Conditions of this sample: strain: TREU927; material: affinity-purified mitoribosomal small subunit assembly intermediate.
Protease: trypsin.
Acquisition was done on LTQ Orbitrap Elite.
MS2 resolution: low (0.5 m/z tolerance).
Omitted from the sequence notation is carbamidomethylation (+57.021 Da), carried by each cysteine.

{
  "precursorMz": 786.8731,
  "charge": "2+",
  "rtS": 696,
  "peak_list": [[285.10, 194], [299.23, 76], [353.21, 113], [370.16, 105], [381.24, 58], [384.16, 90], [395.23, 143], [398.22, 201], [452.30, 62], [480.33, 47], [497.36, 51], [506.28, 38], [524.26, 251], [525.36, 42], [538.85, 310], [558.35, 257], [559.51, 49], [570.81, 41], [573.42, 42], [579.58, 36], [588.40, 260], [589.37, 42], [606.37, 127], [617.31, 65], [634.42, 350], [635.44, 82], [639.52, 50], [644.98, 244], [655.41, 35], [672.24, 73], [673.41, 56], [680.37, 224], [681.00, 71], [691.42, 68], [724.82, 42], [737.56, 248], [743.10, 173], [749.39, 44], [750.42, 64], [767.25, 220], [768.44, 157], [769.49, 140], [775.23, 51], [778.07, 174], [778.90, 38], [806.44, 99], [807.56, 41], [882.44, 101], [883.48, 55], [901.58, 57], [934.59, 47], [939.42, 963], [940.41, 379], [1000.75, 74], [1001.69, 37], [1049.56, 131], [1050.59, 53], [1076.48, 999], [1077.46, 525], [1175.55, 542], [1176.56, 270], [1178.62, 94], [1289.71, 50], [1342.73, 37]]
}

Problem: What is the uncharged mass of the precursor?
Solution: (m/z − 1.00728) × 2 = 1571.732 Da.

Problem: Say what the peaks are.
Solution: 395.23 (y3+); 524.26 (y4+); 767.25 (y6+); 882.44 (y7+); 939.42 (y8+); 1076.48 (y9+); 538.85 (y9++); 1175.55 (y10+); 588.40 (y10++); 644.98 (y11++); 680.37 (y12++); 737.56 (y13++); 285.10 (b3+); 398.22 (b4+); 497.36 (b5+); 634.42 (b6+); 691.42 (b7+); 806.44 (b8+); 934.59 (b9+); 1049.56 (b10+); 1178.62 (b11+); 506.28 (y4-H2O+); 749.39 (y6-H2O+); 750.42 (y6-NH3+); 1342.73 (y12-NH3+); 381.24 (b4-NH3+); 480.33 (b5-NH3+); 617.31 (b6-NH3+); 606.37 (a6+); 778.07 (precursor-H2O++); 525.36 (y4+ 13C); 635.44 (b6+ 13C); 807.56 (b8+ 13C); 883.48 (y7+ 13C); 940.41 (y8+ 13C); 1050.59 (b10+ 13C); 1077.46 (y9+ 13C); 1176.56 (y10+ 13C)

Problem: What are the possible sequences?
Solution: VNAIVHGDQDEYGR (very strong)

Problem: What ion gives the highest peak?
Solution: m/z 1076.48 represents y9+, namely the last 9 residues (HGDQDEYGR), charge 1+.